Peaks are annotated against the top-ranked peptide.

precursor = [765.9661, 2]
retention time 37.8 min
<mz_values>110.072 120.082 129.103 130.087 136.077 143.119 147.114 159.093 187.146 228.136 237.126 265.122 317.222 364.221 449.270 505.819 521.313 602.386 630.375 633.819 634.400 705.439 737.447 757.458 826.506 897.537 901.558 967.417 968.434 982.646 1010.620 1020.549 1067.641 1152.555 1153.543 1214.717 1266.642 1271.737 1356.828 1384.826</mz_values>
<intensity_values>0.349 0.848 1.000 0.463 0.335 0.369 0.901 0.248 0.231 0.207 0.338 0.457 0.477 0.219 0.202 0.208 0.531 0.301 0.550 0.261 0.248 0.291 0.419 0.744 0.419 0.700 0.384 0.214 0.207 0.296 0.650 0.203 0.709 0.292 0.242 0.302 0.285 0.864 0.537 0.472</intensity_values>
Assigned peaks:
m/z 147.114: y1
m/z 317.222: y3
m/z 521.313: y5
m/z 634.400: y6
m/z 705.439: y7
m/z 901.558: y9
m/z 630.375: b5
m/z 826.506: b7
m/z 897.537: b8
m/z 449.270: b8²⁺
m/z 1010.620: b9
m/z 505.819: b9²⁺
m/z 1067.641: b10
m/z 1214.717: b11
m/z 1271.737: b12
m/z 1384.826: b13
m/z 129.103: y1-H2O
m/z 130.087: y1-NH3
m/z 602.386: a5
m/z 1356.828: a13
m/z 757.458: precursor-NH3²⁺
m/z 120.082: imm F
Call: RIFNVPVALGFGIK [99%]
PTMs: none
Elemental formula: C74H119N19O16
Theoretical neutral mass: 1529.9082 Da
Explained intensity: 70%
Backbone bonds with an ion: 8 of 13
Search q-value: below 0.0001
Protein match: Tryptophan synthase alpha chain (trpA, A0A4P6HPG4)
Protein positions: 203-216
Precursor neutral mass: 1529.918 Da

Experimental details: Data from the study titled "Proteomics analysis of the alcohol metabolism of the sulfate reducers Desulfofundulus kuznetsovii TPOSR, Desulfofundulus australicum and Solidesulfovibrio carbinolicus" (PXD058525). The sample: material: cells; genotype: wild type; treatment: electron donor: methanol; dose: 20 mM; medium: sulfate basal medium with cobalt and vitamin B12; time: mid-exponential phase. For digestion, trypsin was used. Setup: Orbitrap Exploris 480, HCD.